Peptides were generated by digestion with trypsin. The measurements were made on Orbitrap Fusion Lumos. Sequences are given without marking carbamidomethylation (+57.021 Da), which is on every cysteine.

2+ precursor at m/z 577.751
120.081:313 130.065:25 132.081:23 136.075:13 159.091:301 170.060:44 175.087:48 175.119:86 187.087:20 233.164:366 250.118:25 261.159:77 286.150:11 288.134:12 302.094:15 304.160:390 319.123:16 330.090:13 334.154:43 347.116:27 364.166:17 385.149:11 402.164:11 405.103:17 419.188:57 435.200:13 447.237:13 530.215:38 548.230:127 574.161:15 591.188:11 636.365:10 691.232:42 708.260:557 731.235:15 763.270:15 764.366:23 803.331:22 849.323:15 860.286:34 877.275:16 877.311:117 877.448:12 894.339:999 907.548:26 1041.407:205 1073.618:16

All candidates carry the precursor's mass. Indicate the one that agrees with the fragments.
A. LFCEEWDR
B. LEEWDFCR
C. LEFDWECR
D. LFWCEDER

D - LFWCEDER.

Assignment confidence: 99%
Interpreted peaks:
- imm(F), 120.081
- imm(W), 159.091
- y1, 175.119
- a2, 233.164
- b2, 261.159
- y2-H2O, 286.150
- y2, 304.160
- internal-WC-CO, 319.123
- internal-FW, 334.154
- internal-WC, 347.116
- y3-NH3, 402.164
- y3, 419.188
- b3, 447.237
- y4-H2O, 530.215
- y4, 548.230
- internal-WCED, 591.188
- y5-NH3, 691.232
- y5, 708.260
- y6-NH3, 877.311
- y6, 894.339
- y7, 1041.407